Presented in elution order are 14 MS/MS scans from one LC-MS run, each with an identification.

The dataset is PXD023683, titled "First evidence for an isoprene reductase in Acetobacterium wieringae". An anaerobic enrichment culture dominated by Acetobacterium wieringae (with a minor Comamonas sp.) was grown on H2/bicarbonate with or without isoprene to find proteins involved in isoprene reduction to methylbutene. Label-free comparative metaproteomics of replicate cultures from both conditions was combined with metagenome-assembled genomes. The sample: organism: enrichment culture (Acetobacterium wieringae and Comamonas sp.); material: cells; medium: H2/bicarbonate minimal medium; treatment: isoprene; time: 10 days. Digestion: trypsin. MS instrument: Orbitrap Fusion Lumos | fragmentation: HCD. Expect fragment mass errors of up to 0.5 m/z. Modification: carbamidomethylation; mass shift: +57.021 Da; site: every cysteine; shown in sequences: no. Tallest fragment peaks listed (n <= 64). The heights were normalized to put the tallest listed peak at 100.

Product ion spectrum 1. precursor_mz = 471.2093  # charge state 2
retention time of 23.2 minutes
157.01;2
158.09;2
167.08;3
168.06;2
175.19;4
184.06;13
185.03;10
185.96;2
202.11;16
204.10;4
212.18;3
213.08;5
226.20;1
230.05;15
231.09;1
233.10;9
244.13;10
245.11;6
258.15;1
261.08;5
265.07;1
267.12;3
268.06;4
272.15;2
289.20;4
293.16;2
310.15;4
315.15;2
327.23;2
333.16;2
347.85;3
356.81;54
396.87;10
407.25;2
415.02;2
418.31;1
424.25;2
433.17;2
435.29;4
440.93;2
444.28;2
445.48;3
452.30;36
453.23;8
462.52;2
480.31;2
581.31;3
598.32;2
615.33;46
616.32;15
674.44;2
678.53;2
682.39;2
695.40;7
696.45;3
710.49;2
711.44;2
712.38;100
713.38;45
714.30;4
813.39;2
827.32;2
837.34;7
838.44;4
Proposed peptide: NDPYYNR
Estimated confidence: secure
Other contenders: -
Precursor mass error: +0.2 ppm | Neutral mass: 940.404 Da | Stretches of unproven order: none
Matched peaks:
ion	m/z
y(1)-17	158.09
y(1)	175.19
a(2)	202.11
b(2)-18	212.18
b(2)-17	213.08
b(2)	230.05
y(2)	289.20
b(3)-17	310.15
y(5)(2+)	356.81
y(3)-17	435.29
y(3)	452.30
y(3) iso1	453.23
y(4)-17	598.32
y(4)	615.33
y(4) iso1	616.32
y(5)-17	695.40
y(5)-17 iso1	696.45
y(5)	712.38
y(5) iso1	713.38
y(6)	827.32

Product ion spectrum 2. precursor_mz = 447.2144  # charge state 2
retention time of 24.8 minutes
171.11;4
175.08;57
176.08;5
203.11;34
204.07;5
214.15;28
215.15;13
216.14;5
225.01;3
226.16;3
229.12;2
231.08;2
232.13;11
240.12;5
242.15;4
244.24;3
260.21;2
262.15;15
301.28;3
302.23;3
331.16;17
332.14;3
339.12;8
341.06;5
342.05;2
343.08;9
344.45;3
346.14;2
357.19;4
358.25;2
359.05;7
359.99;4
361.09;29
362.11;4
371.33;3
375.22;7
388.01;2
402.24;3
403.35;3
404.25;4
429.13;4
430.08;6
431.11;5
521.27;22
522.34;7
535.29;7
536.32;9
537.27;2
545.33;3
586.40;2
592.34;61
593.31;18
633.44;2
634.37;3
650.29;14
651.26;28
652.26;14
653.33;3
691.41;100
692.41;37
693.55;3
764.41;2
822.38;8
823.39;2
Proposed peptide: AMVACVDK
Estimated confidence: secure
Other contenders: -
Precursor mass error: -0.5 ppm | Neutral mass: 892.414 Da | Stretches of unproven order: D7-K8
Matched peaks:
ion	m/z
a(2)	175.08
b(2)	203.11
y(2)-18	244.24
y(2)	262.15
b(3)	302.23
y(3)	361.09
y(3) iso1	362.11
y(4)	521.27
y(4) iso1	522.34
y(5)	592.34
y(5) iso1	593.31
y(6)	691.41
y(6) iso1	692.41
y(7)	822.38
y(7) iso1	823.39

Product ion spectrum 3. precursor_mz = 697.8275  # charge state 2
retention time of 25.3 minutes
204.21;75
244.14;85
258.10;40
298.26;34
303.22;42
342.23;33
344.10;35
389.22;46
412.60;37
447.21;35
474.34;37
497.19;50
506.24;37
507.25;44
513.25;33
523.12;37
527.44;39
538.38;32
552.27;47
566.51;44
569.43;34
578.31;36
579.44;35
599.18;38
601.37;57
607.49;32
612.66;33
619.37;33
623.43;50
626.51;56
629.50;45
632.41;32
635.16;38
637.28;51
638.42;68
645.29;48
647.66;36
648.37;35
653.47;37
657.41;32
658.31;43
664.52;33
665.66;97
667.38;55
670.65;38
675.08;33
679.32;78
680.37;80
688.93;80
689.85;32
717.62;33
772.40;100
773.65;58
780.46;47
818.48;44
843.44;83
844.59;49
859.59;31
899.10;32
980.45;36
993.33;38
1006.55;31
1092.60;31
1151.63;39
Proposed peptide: CGGNYAGGLAAQQK
Estimated confidence: probable
Other contenders: -
Precursor mass error: -0.3 ppm | Neutral mass: 1393.640 Da | Stretches of unproven order: C1-N4, L9-A10, A11-K14
Matched peaks:
ion	m/z
b(4)	389.22
y(4)	474.34
b(5)	552.27
b(6)	623.43
y(6)	658.31
b(7)	680.37
parent-18(2+)	688.93
y(8)	772.40
y(9)	843.44
y(9) iso1	844.59
y(10)	1006.55

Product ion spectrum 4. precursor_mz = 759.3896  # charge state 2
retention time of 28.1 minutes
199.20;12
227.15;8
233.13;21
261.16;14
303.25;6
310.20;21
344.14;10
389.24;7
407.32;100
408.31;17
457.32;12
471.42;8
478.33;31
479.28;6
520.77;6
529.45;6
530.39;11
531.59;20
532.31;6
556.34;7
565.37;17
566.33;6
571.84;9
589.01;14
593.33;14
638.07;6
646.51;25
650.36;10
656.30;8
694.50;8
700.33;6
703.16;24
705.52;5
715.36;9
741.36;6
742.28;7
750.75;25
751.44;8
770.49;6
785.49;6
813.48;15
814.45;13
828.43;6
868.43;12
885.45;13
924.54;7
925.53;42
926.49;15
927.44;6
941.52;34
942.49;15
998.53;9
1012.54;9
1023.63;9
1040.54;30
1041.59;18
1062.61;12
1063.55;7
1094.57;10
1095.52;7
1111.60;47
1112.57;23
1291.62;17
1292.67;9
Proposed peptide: ILDNHGYQVAPYK
Estimated confidence: secure
Other contenders: -
Precursor mass error: -1.8 ppm | Neutral mass: 1516.765 Da | Stretches of unproven order: Y12-K13
Matched peaks:
ion	m/z
a(2)	199.20
b(2)	227.15
y(2)	310.20
y(3)-18	389.24
y(3)	407.32
y(3) iso1	408.31
b(8)(2+)	471.42
y(4)	478.33
y(4) iso1	479.28
b(9)(2+)	520.77
b(10)(2+)	556.34
a(5)	565.37
y(10)(2+)	589.01
b(5)	593.33
y(11)(2+)	646.51
b(6)	650.36
y(12)(2+)	703.16
y(6)	705.52
parent-18(2+)	750.75
a(7)	785.49
b(7)	813.48
y(7)	868.43
b(8)-17	924.54
y(8)	925.53
y(8) iso1	926.49
b(8)	941.52
b(8) iso1	942.49
a(9)	1012.54
b(9)-17	1023.63
b(9)	1040.54
b(9) iso1	1041.59
y(9)	1062.61
y(9) iso1	1063.55
b(10)-17	1094.57
b(10)-17 iso1	1095.52
b(10)	1111.60
b(10) iso1	1112.57
y(11)	1291.62
y(11) iso1	1292.67

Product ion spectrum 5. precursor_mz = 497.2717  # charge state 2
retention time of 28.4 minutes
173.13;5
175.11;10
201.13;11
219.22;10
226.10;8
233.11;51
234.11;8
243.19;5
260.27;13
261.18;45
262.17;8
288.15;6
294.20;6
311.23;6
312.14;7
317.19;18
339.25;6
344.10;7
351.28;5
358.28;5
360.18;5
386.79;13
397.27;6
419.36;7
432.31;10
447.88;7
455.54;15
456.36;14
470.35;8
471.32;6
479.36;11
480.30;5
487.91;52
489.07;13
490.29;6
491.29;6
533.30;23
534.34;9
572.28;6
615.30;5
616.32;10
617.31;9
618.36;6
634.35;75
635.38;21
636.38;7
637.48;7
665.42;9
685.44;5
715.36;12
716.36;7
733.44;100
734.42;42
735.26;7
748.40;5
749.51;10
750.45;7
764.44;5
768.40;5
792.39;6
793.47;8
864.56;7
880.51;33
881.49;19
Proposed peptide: IFVTTDAAR
Estimated confidence: secure
Other contenders: -
Precursor mass error: -0.2 ppm | Neutral mass: 992.529 Da | Stretches of unproven order: none
Matched peaks:
ion	m/z
y(1)	175.11
a(2)	233.11
b(2)-18	243.19
b(2)	261.18
y(3)	317.19
b(3)	360.18
y(4)	432.31
parent-18(2+)	487.91
y(5)	533.30
y(5) iso1	534.34
y(6)-18	616.32
y(6)	634.35
y(6) iso1	635.38
y(7)-18	715.36
y(7)	733.44
y(7) iso1	734.42
b(7)	748.40
y(8)	880.51
y(8) iso1	881.49

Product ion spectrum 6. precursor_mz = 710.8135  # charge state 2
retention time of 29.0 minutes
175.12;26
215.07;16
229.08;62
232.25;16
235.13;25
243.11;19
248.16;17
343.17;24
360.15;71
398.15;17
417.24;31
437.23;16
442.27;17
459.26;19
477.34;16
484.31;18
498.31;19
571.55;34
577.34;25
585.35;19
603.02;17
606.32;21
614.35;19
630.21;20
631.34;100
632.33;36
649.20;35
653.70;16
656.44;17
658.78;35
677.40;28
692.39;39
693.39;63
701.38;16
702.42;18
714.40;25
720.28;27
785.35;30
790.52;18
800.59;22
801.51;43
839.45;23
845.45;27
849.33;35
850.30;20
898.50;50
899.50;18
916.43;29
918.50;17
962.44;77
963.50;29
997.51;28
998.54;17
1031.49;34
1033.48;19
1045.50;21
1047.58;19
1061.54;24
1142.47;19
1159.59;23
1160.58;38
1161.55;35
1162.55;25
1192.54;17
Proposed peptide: NNMVIEAPDM[Oxidation]DR
Estimated confidence: secure
Other contenders: -
Precursor mass error: +0.1 ppm | Neutral mass: 1419.612 Da | Stretches of unproven order: P8-D9, M10-D11
Matched peaks:
ion	m/z
y(1)	175.12
b(2)	229.08
b(3)-17	343.17
b(3)	360.15
y(3)	437.23
b(4)	459.26
y(5)	649.20
y(11)(2+)	653.70
b(6)	701.38
y(6)	720.28
y(7)	849.33
y(7) iso1	850.30
y(8)	962.44
y(8) iso1	963.50
y(9)	1061.54
y(10)	1192.54

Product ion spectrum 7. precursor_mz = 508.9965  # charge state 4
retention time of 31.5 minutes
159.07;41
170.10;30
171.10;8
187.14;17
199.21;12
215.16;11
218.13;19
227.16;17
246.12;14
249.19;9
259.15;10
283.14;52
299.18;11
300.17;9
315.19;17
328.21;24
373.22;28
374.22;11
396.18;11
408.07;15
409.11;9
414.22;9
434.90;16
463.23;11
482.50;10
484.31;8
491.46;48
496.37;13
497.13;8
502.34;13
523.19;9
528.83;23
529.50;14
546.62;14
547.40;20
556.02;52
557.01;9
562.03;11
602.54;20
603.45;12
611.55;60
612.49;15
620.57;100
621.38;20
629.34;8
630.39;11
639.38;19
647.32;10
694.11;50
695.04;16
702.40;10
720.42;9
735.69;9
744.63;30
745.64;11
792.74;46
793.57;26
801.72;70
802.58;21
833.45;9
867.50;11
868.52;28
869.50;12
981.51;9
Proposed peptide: NMSVNTFEEITKHEPEK
Estimated confidence: secure
Other contenders: -
Precursor mass error: -0.1 ppm | Neutral mass: 2031.957 Da | Stretches of unproven order: N1-M2, S3-V4, T11-K12, P15-K17
Matched peaks:
ion	m/z
a(2)	218.13
b(2)	246.12
y(2)-17	259.15
b(3)-18	315.19
y(3)	373.22
b(4)-18 or y(10)(3+)	414.22
y(7)(2+)	434.90
y(4)-18	484.31
y(8)(2+)	491.46
y(4)	502.34
y(9)(2+)	556.02
y(10)-18(2+)	611.55
y(10)(2+)	620.57
b(6)-18	629.34
y(5)	639.38
b(6)	647.32
y(11)(2+)	694.11
y(12)(2+)	744.63
y(13)(2+)	801.72
y(7)	868.52
y(7) iso1	869.50
y(8)	981.51

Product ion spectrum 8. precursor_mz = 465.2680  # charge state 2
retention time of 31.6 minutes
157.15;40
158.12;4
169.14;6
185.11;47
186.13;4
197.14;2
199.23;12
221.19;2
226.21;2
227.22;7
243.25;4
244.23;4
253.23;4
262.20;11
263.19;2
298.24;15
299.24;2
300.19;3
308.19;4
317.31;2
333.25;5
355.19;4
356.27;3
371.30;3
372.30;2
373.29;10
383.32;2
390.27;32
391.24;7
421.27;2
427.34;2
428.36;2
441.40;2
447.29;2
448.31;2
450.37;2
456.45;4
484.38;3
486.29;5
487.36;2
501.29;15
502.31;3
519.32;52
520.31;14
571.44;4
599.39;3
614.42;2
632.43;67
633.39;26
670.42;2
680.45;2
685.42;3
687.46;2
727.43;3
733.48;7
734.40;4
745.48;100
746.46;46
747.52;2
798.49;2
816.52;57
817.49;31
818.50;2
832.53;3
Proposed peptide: LALLEGADK
Estimated confidence: secure
Other contenders: -
Precursor mass error: -1.6 ppm | Neutral mass: 928.521 Da | Stretches of unproven order: D8-K9
Matched peaks:
ion	m/z
a(2)	157.15
b(2)	185.11
y(2)	262.20
b(3)	298.24
y(3)	333.25
y(7)(2+) or y(4)-17	373.29
y(4)	390.27
y(4) iso1	391.24
y(5)-18	501.29
y(5)	519.32
y(5) iso1	520.31
y(6)-18	614.42
y(6)	632.43
y(6) iso1	633.39
y(7)-18	727.43
y(7)	745.48
y(7) iso1	746.46
y(8)-18	798.49
y(8)	816.52
y(8) iso1	817.49

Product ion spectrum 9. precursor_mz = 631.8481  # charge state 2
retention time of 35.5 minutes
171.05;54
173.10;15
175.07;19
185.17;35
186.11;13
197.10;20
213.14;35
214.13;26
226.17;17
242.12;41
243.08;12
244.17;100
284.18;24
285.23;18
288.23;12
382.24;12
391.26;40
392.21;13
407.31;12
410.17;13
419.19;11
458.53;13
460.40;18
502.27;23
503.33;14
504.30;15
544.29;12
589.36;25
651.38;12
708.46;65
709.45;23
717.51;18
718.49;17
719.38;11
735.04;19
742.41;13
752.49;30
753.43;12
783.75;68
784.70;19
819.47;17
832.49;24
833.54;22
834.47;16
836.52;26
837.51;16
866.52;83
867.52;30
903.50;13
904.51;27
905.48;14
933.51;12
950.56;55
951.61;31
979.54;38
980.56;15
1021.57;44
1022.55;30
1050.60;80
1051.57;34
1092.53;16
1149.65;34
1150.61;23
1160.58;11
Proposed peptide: LGAANQGFLFPK
Estimated confidence: secure
Other contenders: -
Precursor mass error: -0.2 ppm | Neutral mass: 1261.682 Da | Stretches of unproven order: P11-K12
Matched peaks:
ion	m/z
b(2)	171.05
y(2)-18	226.17
b(3)	242.12
y(2)	244.17
y(3)	391.26
y(3) iso1	392.21
b(5)-17	410.17
y(4)	504.30
y(5)	651.38
y(6)	708.46
y(6) iso1	709.45
b(8)-17	742.41
y(7)-17	819.47
y(7)	836.52
y(7) iso1	837.51
y(8)-17	933.51
y(8)	950.56
y(8) iso1	951.61
y(9)	1021.57
y(9) iso1	1022.55
y(10)	1092.53
y(11)	1149.65
y(11) iso1	1150.61

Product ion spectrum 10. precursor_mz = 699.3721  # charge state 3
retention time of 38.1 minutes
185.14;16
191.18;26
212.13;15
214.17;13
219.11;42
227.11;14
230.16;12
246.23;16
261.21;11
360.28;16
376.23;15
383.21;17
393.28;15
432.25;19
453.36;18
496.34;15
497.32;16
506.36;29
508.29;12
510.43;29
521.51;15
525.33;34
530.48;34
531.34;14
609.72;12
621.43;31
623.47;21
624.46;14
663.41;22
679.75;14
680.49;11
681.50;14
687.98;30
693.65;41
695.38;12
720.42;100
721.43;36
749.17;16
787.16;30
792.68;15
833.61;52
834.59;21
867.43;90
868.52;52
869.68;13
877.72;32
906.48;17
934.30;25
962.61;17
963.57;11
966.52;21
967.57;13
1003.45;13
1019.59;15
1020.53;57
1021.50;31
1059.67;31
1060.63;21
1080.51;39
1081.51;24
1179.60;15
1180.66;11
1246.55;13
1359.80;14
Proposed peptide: QTIGISHADNPELVDLFVK
Estimated confidence: secure
Other contenders: -
Precursor mass error: -0.2 ppm | Neutral mass: 2095.094 Da | Stretches of unproven order: Q1-T2, G4-I5, A8-N10, V18-K19
Matched peaks:
ion	m/z
b(2)-18	212.13
b(2)	230.16
y(2)	246.23
y(3)-17	376.23
b(4)-17	383.21
y(3)	393.28
b(9)-18(2+)	453.36
b(5)-17	496.34
y(4)	506.36
b(10)-18(2+)	510.43
y(9)-18(2+)	521.51
y(9)(2+)	530.48
y(5)	621.43
b(12)-18(2+) or y(17)(3+)	623.47
parent-18(3+)	693.65
y(6)	720.42
y(6) iso1	721.43
y(13)(2+)	749.17
b(15)-18(2+)	787.16
y(14)(2+)	792.68
y(7)	833.61
y(7) iso1	834.59
y(16)(2+)	877.72
b(9)-17	906.48
y(17)(2+)	934.30
y(8)	962.61
y(8) iso1	963.57
b(18)-18(2+)	966.52
b(10)-18	1019.59
y(9)	1059.67
y(9) iso1	1060.63
y(12)	1359.80

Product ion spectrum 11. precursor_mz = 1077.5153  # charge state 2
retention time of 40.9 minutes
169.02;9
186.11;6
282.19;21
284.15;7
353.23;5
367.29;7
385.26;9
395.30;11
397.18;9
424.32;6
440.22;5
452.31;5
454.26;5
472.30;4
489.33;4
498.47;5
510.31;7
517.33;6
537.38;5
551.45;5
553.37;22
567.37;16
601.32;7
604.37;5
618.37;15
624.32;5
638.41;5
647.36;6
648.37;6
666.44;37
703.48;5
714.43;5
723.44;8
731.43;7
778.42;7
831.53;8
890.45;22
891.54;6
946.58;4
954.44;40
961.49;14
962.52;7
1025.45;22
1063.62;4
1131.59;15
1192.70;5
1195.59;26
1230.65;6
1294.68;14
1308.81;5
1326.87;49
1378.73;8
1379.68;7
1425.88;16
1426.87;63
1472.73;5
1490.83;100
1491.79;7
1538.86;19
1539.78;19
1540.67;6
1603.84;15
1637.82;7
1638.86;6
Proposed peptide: LGAGAFVCGEETALMNSIEGK
Estimated confidence: probable
Other contenders: -
Precursor mass error: +1.3 ppm | Neutral mass: 2153.016 Da | Stretches of unproven order: L1-F6, G9-E11, T12-L14, N16-K21
Matched peaks:
ion	m/z
y(2)-18	186.11
b(4)-17	282.19
b(5)-17	353.23
a(6)	489.33
b(6)	517.33
y(6)	647.36
y(7)	778.42
y(10)	1063.62
y(13)	1378.73
y(13) iso1	1379.68
y(14)	1538.86
y(14) iso1	1539.78
b(16)-18	1603.84
y(15)	1637.82
y(15) iso1	1638.86

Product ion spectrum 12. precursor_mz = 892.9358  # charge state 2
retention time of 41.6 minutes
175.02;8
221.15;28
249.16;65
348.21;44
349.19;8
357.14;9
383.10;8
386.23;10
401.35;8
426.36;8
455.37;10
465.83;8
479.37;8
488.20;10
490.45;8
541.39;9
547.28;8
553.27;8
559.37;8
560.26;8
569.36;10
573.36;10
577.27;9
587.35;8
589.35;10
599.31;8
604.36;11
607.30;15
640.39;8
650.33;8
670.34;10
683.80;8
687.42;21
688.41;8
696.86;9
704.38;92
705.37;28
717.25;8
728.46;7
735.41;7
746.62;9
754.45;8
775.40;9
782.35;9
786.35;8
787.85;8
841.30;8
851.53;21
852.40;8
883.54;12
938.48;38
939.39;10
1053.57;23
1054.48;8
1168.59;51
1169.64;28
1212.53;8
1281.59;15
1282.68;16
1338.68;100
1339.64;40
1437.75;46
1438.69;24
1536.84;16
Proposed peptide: TFVVGLDDSFPPMGFR
Estimated confidence: secure
Other contenders: -
Precursor mass error: -1.8 ppm | Neutral mass: 1783.857 Da | Stretches of unproven order: T1-F2, P12-F15
Matched peaks:
ion	m/z
y(1)	175.02
a(2)	221.15
b(2)	249.16
b(3)	348.21
y(5)-18 or a(6)	589.35
b(6)-18	599.31
y(5)	607.30
y(6)-17	687.42
y(6)-17 iso1	688.41
y(6)	704.38
y(6) iso1	705.37
y(7)	851.53
y(7) iso1	852.40
y(8)	938.48
y(8) iso1	939.39
y(9)	1053.57
y(9) iso1	1054.48
y(10)	1168.59
y(10) iso1	1169.64
y(11)	1281.59
y(12)	1338.68
y(12) iso1	1339.64
y(13)	1437.75
y(13) iso1	1438.69
y(14)	1536.84

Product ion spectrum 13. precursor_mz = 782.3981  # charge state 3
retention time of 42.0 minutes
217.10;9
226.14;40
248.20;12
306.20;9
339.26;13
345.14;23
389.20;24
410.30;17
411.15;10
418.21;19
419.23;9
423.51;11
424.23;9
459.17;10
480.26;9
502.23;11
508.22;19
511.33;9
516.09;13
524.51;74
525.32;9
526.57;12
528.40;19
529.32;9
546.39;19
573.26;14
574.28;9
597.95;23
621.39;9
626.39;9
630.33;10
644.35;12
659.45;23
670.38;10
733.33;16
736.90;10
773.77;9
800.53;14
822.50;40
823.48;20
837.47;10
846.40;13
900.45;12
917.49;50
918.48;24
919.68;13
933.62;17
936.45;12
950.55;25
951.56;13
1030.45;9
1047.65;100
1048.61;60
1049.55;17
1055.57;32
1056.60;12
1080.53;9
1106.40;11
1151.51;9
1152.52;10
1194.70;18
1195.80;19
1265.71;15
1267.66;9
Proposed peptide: TDQYPQLAYAFPQYIQGLTK
Estimated confidence: secure
Other contenders: -
Precursor mass error: -0.6 ppm | Neutral mass: 2344.172 Da | Stretches of unproven order: T1-D2, P5-Q6, G17-L18, T19-K20
Matched peaks:
ion	m/z
b(2)	217.10
y(2)	248.20
b(3)	345.14
y(4)	418.21
a(4)	480.26
b(4)	508.22
y(9)(2+)	524.51
y(5)	546.39
y(10)(2+)	597.95
y(6)	659.45
b(6)	733.33
y(7)	822.50
y(7) iso1	823.48
b(7)	846.40
b(15)(2+) or b(8)-17	900.45
b(8)	917.49
b(8) iso1	918.48
y(8)	950.55
y(8) iso1	951.56
y(9)	1047.65
y(9) iso1	1048.61
b(9)	1080.53
b(10)	1151.51
y(10)	1194.70
y(11)	1265.71

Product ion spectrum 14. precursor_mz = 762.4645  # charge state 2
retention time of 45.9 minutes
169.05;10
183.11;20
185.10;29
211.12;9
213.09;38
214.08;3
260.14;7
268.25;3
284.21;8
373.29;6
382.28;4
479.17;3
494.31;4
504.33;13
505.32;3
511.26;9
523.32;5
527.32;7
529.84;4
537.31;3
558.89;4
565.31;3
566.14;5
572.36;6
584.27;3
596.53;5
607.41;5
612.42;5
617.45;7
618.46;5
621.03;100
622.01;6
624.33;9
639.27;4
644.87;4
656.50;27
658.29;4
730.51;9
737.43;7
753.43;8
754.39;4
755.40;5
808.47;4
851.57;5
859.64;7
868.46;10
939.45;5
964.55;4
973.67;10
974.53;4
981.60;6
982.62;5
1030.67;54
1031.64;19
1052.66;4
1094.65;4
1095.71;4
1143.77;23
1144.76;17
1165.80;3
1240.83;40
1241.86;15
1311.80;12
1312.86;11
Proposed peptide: LVAPLGNELIMLLK
Estimated confidence: secure
Other contenders: -
Precursor mass error: -0.8 ppm | Neutral mass: 1522.914 Da | Stretches of unproven order: L1-V2, L13-K14
Matched peaks:
ion	m/z
a(2)	185.10
b(2)	213.09
y(2)	260.14
b(3)	284.21
y(3)	373.29
b(5)	494.31
y(4)	504.33
y(4) iso1	505.32
a(6)	523.32
y(10)(2+)	572.36
y(5)	617.45
y(11)(2+)	621.03
y(12)(2+)	656.50
y(6)	730.51
y(7)	859.64
y(8)	973.67
y(8) iso1	974.53
y(9)	1030.67
y(9) iso1	1031.64
y(10)	1143.77
y(10) iso1	1144.76
y(11)	1240.83
y(11) iso1	1241.86
y(12)	1311.80
y(12) iso1	1312.86